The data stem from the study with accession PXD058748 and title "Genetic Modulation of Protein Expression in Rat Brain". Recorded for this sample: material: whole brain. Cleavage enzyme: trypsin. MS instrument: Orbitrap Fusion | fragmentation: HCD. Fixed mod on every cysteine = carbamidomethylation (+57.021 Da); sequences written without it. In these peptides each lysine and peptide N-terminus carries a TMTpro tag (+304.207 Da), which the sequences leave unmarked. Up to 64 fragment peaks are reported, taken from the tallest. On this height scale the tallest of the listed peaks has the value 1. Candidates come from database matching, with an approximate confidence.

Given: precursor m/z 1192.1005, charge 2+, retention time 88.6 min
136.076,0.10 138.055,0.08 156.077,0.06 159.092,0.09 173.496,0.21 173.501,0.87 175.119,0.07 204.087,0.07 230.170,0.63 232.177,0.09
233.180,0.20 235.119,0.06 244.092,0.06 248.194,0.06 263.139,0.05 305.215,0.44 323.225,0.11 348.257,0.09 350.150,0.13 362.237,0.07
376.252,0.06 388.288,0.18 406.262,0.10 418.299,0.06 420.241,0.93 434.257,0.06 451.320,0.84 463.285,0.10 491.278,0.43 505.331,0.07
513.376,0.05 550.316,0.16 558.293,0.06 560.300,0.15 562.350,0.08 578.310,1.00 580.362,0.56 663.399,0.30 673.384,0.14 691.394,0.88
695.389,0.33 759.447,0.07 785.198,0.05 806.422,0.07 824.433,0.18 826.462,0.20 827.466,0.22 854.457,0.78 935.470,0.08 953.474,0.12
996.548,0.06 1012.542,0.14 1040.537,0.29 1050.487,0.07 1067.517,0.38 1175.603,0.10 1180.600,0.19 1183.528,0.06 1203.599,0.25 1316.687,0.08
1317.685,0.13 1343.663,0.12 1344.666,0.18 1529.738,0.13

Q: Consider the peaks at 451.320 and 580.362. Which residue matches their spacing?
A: Here the gap is 129.042, a match for glutamate (E) with its residue mass of 129.043.

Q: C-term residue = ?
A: Lysine, symbol K.

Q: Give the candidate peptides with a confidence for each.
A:
#1 DASLYWYINEEDEK | 0.99

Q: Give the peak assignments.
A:
- 451.320: y1 +K
- 580.362: y2 +E
- 695.389: y3 +D
- 824.433: y4 +E
- 953.474: y5 +E
- 1067.517: y6 +N
- 1180.600: y7 +I
- 1343.663: y8 +Y
- 1529.738: y9 +W
- 420.241: b1 +D
- 491.278: b2 +A
- 578.310: b3 +S
- 691.394: b4 +L
- 854.457: b5 +Y
- 1040.537: b6 +W
- 1203.599: b7 +Y
- 1316.687: b8 +I
- 562.350: y2-H2O
- 806.422: y4-H2O
- 935.470: y5-H2O
- 1050.487: y6-NH3
- 560.300: b3-H2O
- 673.384: b4-H2O
- 463.285: a2
- 550.316: a3
- 663.399: a4
- 826.462: a5
- 1012.542: a6
- 1175.603: a7
- 244.092: internal-NE
- 350.150: internal-YW
- 136.076: immonium Y
- 159.092: immonium W
- 305.215: cleaved tag
- 1344.666: y8 M+1